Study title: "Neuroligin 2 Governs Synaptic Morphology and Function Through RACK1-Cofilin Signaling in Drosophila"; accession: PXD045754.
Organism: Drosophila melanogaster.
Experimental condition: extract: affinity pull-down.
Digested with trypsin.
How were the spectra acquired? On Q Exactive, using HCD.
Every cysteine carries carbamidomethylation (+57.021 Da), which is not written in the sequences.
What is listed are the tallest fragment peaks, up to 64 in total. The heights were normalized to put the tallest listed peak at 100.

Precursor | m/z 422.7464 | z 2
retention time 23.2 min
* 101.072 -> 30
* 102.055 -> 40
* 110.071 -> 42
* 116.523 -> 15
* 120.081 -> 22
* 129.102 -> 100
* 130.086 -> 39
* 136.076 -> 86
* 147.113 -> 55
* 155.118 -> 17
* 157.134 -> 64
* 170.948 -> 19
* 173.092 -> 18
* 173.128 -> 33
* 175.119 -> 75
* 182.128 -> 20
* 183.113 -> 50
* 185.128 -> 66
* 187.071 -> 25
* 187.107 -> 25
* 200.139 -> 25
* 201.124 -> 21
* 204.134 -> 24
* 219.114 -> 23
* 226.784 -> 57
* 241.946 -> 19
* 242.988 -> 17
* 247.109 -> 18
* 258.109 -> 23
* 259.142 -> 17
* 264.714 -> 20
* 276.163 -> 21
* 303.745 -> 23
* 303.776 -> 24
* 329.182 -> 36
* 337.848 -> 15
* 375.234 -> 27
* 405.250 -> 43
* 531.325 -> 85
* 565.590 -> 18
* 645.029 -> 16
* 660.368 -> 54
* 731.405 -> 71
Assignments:
m/z 175.119: y1 +R
m/z 276.163: y2 +T
m/z 375.234: y3 +V
m/z 531.325: y5 +GV
m/z 660.368: y6 +E
m/z 731.405: y7 +A
m/z 185.128: b2 +IA
m/z 259.142: y2-NH3
m/z 157.134: a2
m/z 258.109: internal AEG
m/z 102.055: immonium E
Potential peptides: {"IAEGVVTR": "98%"}
Modified residues: none | Molecular formula: C36H65N11O12 | Calculated monoisotopic mass: 843.4814 Da | Precursor mass error: -3.7 ppm | Explained intensity: 35% | Protein match: LD24696p (Ar4, Q7JVH6) | Neutral mass: 843.478 Da | Order not fixed by the main ion series: G4-V5